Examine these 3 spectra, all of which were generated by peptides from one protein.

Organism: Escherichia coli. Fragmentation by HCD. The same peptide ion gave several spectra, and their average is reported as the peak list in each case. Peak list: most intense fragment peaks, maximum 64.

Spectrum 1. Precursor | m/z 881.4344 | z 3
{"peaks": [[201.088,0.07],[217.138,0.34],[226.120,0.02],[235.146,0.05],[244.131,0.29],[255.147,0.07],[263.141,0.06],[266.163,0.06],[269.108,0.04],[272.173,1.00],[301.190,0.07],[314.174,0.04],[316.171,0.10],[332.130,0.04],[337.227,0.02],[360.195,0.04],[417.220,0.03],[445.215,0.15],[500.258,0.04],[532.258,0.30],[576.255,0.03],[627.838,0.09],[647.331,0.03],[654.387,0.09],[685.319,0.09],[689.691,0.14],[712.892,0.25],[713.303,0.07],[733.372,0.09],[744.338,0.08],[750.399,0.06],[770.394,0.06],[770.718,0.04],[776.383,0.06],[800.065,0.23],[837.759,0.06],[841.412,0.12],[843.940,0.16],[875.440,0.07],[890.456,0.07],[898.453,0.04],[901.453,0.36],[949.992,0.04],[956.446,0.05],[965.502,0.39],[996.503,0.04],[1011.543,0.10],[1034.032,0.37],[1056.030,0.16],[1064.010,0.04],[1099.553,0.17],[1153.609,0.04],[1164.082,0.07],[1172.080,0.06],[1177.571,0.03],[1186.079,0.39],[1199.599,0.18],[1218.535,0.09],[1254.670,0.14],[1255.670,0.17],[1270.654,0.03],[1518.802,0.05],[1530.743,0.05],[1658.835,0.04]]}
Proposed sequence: MIAEMHKDFDALNILRPDMEPR
Match confidence: confident, 99%
Not ruled out: none found
Annotation:
272.173: y2
1186.079: b20²⁺
965.502: y16²⁺
1034.032: y17²⁺
901.453: y15²⁺
217.138: a2
532.258: y4
244.131: internal-KD
712.892: y12²⁺
800.065: y20³⁺
1199.599: y20²⁺
1099.553: y18²⁺
843.940: y14²⁺
1056.030: b18²⁺
445.215: b4
841.412: b7
316.171: b3
1218.535: b10
744.338: y6
875.440: prec-H2O³⁺
1164.082: y19²⁺
201.088: internal-AE
255.147: y2-NH3
776.383: y19³⁺
266.163: internal-HK
837.759: y21³⁺
956.446: b8
269.108: internal-MH
996.503: y8-NH3
332.130: internal-AEM
314.174: internal-IAE
949.992: b16²⁺
417.220: a4
576.255: b5

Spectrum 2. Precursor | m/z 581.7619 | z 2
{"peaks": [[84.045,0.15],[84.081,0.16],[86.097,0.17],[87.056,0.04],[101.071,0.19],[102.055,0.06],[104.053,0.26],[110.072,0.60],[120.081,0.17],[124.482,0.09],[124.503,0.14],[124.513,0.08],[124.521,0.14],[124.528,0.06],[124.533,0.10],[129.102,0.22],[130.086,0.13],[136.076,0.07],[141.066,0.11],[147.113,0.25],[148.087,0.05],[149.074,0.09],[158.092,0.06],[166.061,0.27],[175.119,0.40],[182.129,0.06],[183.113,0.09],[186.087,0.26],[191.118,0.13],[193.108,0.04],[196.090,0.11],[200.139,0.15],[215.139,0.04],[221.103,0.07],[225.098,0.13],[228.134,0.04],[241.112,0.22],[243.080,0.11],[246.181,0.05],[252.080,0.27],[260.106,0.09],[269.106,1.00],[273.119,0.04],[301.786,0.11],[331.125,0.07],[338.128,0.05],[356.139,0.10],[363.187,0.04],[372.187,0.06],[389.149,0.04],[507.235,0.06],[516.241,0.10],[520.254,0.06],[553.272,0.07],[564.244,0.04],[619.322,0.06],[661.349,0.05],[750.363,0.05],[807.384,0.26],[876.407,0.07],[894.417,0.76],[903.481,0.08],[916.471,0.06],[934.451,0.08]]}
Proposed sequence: MHSGMVMVDR
Match confidence: confident, 99%
Not ruled out: none found
Annotation:
269.106: b2
894.417: y8
110.072: H immonium
175.119: y1
104.053: M immonium
807.384: y7
241.112: a2
225.098: internal-HS
356.139: b3
516.241: y9²⁺
876.407: y8-H2O
619.322: y5
507.235: y9-H2O²⁺
520.254: y4
158.092: y1-NH3
372.187: y3-NH3
750.363: y6
338.128: b3-H2O
273.119: y2-NH3

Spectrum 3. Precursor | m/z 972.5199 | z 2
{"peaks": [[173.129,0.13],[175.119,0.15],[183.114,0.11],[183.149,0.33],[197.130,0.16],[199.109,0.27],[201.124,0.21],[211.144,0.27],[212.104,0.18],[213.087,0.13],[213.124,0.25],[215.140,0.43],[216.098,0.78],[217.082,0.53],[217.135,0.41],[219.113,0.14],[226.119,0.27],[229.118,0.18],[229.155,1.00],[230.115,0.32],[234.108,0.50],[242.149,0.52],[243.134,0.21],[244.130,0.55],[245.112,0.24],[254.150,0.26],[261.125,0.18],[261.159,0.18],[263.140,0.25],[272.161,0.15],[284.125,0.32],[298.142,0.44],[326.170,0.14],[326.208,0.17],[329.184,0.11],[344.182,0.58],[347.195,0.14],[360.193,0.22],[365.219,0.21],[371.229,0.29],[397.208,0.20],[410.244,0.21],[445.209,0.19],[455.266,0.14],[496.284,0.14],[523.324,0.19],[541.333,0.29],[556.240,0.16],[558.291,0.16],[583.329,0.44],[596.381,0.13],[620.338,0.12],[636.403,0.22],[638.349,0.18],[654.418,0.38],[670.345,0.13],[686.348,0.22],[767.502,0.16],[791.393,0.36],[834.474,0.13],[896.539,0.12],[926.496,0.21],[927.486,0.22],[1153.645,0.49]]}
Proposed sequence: LSAVLGLLEQEPEAFLQS
Match confidence: confident, 99%
Not ruled out: none found
Annotation:
216.098: y2-H2O
217.082: y2-NH3
234.108: y2
1153.645: b11
298.142: internal-PEA
654.418: b7
791.393: y7
541.333: b6
371.229: b4
254.150: b3-H2O
636.403: b7-H2O
686.348: internal-PEAFLQ
201.124: b2
445.209: internal-PEAF
523.324: b6-H2O
558.291: internal-PEAFL
767.502: b8
272.161: b3
347.195: y3
173.129: a2
896.539: b9
183.114: b2-H2O
329.184: y3-H2O

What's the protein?
Cysteine--tRNA ligase (cysS, P21888).

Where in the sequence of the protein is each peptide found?
MIAEMHKDFDALNILRPDMEPR (92-113), MHSGMVMVDR (255-264), LSAVLGLLEQEPEAFLQS (387-404).

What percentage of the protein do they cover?
11% (50 of 461 residues).